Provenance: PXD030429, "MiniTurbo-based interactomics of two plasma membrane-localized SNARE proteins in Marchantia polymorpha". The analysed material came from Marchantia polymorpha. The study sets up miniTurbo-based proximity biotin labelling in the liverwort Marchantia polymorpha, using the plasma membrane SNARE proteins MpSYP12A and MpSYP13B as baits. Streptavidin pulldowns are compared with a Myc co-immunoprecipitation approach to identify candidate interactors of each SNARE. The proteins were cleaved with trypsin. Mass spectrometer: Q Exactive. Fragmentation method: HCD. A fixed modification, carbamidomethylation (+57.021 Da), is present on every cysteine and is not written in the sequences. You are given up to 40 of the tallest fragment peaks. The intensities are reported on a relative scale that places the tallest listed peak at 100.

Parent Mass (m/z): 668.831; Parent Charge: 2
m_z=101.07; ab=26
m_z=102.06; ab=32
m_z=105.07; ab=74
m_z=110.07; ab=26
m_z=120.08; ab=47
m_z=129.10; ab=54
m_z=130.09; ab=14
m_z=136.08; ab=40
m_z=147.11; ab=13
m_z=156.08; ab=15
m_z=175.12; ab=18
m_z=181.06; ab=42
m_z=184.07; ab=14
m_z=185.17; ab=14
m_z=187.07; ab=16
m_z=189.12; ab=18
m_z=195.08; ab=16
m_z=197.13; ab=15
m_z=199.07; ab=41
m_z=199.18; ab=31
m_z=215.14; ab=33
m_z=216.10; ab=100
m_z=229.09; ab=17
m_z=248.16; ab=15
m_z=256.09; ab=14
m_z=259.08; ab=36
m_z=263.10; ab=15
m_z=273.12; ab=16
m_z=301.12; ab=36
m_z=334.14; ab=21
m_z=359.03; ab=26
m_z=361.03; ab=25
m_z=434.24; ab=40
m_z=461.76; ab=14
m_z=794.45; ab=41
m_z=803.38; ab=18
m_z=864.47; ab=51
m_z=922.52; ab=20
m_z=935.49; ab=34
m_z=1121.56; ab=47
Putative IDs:
- SQGEAPSFVWTK	0.99
Modifications: none
Formula: C61H89N15O19
Theoretical neutral mass: 1335.6459 Da
Intensity explained: 46%
Bonds covered: 7 of 11
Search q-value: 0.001
Taxon: Marchantia polymorpha
Order not fixed by the main ion series: S1-Q2, P6-V9
Fragment assignments:
101.07 → immonium Q
102.06 → immonium E
120.08 → immonium F
129.10 → y1-H2O
130.09 → y1-NH3
147.11 → y1
199.07 → b2-NH3
216.10 → b2
248.16 → y2
256.09 → b3-NH3
273.12 → b3
434.24 → y3
864.47 → y7
935.49 → y8
1121.56 → y10